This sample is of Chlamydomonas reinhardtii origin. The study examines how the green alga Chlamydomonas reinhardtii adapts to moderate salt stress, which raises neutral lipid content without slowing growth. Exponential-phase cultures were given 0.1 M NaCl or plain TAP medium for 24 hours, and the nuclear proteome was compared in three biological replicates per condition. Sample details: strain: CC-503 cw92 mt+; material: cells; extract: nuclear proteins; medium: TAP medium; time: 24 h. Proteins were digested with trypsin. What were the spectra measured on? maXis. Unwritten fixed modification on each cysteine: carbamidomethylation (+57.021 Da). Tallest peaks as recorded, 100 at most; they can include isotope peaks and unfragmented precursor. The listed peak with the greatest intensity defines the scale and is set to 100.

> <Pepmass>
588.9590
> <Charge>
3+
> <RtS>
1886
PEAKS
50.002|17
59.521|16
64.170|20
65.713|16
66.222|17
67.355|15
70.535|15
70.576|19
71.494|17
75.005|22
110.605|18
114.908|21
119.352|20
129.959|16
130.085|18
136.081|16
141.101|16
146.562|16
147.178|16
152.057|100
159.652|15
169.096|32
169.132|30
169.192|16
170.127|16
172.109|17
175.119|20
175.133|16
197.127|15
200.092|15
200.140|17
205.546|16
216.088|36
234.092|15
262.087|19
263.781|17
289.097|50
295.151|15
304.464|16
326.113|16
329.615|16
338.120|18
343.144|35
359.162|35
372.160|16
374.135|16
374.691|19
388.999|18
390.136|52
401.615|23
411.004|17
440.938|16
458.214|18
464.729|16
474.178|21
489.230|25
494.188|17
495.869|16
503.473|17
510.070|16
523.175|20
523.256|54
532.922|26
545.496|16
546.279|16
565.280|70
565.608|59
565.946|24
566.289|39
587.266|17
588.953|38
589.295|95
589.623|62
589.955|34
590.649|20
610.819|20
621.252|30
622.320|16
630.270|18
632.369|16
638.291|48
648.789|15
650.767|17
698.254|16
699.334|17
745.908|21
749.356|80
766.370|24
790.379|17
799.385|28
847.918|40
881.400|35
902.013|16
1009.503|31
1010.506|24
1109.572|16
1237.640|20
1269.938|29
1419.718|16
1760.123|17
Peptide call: APVTCQVKDKDQYGR
Assignment confidence: secure, 99%
Modifications: only the fixed ones; Calculated monoisotopic mass: 1763.8625 Da; Share of listed intensity explained: 21%; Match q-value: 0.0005; Organism: Chlamydomonas reinhardtii; Order not fixed by the main ion series: T4-V7, Q12-G14
Annotated peaks: 749.36 [y12++], 565.28 [y14+++], 523.26 [y4], 638.29 [y5], 881.40 [y7], 169.10 [b2], 1009.50 [y8], 621.25 [y5-NH3], 766.37 [y6], 1010.51 [y8 13C], 175.12 [y1], 374.69 [y6-H2O++], 790.38 [y13-NH3++], 141.10 [a2], 546.28 [y9-NH3++], 1109.57 [b10-H2O]